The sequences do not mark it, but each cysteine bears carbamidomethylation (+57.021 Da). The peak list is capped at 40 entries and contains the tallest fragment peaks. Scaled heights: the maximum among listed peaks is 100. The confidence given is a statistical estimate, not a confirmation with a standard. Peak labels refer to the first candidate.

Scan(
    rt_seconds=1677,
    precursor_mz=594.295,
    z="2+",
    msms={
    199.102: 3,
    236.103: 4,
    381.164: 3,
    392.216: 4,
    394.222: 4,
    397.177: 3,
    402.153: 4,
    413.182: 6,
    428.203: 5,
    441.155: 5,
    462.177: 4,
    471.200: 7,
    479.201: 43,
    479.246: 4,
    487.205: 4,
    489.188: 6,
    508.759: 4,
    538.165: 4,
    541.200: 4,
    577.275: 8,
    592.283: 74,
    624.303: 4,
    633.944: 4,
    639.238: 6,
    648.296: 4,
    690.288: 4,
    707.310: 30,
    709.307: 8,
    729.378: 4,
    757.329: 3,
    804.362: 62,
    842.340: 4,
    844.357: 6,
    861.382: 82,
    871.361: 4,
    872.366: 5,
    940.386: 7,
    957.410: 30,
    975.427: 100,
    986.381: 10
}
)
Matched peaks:
  479.201 y4
  592.283 y5 +I
  707.310 y6 +D
  804.362 y7 +P
  861.382 y8 +G
  975.427 y9 +N
  462.177 y4-NH3
  690.288 y6-NH3
  844.357 y8-NH3
  957.410 y9-H2O
Candidates, best first:
- LVNGPDICSGR, 70%
- IVNGPDICSGR, 25%
The sequence fits with Ile and with Leu.
Observed mass: 1186.575 Da

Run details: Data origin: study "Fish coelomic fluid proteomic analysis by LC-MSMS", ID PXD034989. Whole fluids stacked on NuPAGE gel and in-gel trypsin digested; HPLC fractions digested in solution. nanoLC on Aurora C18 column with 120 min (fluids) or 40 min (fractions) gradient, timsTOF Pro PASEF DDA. The proteins were cleaved with trypsin. The mass spectrometer was timsTOF Pro.